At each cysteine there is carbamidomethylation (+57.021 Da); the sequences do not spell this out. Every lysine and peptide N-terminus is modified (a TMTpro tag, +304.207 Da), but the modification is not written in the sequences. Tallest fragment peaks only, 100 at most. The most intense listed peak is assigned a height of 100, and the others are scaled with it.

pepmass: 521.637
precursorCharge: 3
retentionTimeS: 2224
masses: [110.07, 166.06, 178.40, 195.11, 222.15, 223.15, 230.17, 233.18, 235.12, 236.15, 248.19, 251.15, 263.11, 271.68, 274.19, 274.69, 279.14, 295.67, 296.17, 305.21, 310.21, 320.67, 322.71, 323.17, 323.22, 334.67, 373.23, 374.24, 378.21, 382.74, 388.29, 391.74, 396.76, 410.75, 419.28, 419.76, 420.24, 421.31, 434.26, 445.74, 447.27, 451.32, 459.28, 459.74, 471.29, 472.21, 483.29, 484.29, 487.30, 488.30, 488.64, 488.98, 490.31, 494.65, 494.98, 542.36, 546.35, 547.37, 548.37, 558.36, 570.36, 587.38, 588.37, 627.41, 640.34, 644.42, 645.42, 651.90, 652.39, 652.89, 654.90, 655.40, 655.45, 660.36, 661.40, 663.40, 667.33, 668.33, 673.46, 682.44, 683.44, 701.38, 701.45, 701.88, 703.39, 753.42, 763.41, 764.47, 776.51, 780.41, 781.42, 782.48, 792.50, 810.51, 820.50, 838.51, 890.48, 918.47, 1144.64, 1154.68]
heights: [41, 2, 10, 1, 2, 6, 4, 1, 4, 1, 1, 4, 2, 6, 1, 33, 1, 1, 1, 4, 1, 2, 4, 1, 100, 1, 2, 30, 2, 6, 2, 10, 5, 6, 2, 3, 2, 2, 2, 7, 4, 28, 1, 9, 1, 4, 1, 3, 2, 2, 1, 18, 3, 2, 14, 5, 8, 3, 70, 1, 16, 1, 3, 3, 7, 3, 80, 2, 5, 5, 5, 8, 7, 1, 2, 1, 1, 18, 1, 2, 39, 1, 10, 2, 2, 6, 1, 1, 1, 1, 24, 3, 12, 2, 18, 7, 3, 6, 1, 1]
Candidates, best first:
1. S[+79.9663]PVLHPPK (confidence 0.99)
Calculated monoisotopic mass: 1561.8879 Da
Share of listed intensity explained: 71%
Bonds covered: 6 of 7
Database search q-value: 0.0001
Protein match: Oxidative stress-responsive serine-rich protein 1 (OSER1, Q9NX31)
Species: Homo sapiens
Order not shown by the fragments: P2-V3
Ion assignments:
110.07,immonium H
195.11,PP internal
223.15,LH-CO internal
235.12,HP internal
251.15,LH internal
274.69,y2^2
305.21,intact tag
310.21,PVL internal
323.22,y3^2
391.74,y4^2
410.75,b5-H3PO4^2
447.27,PVLH internal
451.32,y1
459.28,b6-H3PO4^2
459.74,b5^2
471.29,b2-H3PO4
472.21,b1
488.98,precursor-H3PO4^3
546.35,y7^2
548.37,y2
570.36,b3-H3PO4
627.41,y3-H2O
640.34,a3
645.42,y3
668.33,b3
683.44,b4-H3PO4
753.42,a4
763.41,b4-H2O
764.47,y4-H2O
781.42,b4
782.48,y4
820.50,b5-H3PO4
890.48,a5
918.47,b5

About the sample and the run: Sample from Homo sapiens. Conditions of this sample: extract: phosphopeptide enrichment (Fe-NTA). Digestion of the proteins employed trypsin. Note that the data were acquired on Orbitrap Fusion Lumos with HCD fragmentation.